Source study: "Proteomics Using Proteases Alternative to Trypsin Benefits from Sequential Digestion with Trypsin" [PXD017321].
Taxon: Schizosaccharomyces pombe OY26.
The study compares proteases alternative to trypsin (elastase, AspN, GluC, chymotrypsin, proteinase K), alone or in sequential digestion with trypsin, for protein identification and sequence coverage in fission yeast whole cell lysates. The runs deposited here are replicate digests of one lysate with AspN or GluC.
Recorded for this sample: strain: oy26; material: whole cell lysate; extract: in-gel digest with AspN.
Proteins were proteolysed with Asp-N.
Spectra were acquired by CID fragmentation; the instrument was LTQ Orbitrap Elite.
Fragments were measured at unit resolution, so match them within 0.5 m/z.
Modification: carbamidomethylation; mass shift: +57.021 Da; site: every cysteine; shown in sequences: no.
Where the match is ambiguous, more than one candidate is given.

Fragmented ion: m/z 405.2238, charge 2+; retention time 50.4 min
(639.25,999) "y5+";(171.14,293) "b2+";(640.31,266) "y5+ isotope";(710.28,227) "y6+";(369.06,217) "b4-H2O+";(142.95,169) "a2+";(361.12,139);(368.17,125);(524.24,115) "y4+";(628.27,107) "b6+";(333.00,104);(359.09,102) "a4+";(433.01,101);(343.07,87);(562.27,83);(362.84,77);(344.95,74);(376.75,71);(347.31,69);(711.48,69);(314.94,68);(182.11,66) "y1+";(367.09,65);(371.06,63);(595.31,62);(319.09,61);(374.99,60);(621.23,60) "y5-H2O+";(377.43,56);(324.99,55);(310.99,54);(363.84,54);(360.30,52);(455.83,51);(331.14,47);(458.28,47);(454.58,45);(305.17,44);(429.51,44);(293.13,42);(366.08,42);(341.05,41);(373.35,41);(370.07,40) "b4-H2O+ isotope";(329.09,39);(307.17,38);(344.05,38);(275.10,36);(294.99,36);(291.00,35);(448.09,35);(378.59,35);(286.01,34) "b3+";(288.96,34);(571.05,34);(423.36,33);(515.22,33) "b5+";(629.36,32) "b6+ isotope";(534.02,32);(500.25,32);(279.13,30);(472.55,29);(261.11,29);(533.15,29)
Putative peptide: VADTKLY
Certainty: 0.99
PTMs: none | Chemical formula: C37H60N8O12 | Mass error: -0.0 ppm | Matched intensity: 51% | Bond coverage: 5 of 6 | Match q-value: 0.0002 | Taxon: Schizosaccharomyces pombe | Neutral mass: 808.433 Da | Order not fixed by the main ion series: T4-K5